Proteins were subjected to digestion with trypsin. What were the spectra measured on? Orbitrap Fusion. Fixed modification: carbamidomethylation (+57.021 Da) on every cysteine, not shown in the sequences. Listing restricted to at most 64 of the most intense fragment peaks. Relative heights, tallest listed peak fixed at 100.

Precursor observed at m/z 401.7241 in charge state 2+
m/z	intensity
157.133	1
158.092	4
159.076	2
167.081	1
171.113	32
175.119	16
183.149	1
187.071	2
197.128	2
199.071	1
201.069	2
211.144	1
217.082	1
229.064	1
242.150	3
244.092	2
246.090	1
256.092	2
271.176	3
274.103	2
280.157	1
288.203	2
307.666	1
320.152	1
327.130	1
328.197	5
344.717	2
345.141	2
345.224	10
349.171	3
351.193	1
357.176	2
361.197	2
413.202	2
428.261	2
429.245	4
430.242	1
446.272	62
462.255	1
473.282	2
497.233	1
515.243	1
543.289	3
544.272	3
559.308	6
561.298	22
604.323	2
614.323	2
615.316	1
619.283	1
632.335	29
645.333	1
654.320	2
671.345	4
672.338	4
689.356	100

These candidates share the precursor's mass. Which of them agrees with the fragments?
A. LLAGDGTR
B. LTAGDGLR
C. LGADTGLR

Candidate C: LGADTGLR. The counts of b and y ions that match are 2 for A, 5 for B and 11 for C.

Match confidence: near certain
Fragment matches:
* 158.092 = y1-17
* 159.076 = int. TG
* 171.113 = b2
* 175.119 = y1
* 187.071 = int. AD
* 199.071 = int. DT-18
* 217.082 = int. DT
* 242.150 = b3
* 244.092 = int. GAD
* 256.092 = int. DTG-18
* 271.176 = y2-17
* 274.103 = int. DTG
* 288.203 = y2
* 307.666 = y6-18^2
* 328.197 = y3-17
* 345.141 = int. GADT
* 345.224 = y3
* 357.176 = b4
* 428.261 = y4-18
* 429.245 = y4-17
* 446.272 = y4
* 497.233 = b6-18
* 515.243 = b6
* 543.289 = y5-18
* 544.272 = y5-17
* 561.298 = y5
* 614.323 = y6-18
* 632.335 = y6
* 671.345 = y7-18
* 689.356 = y7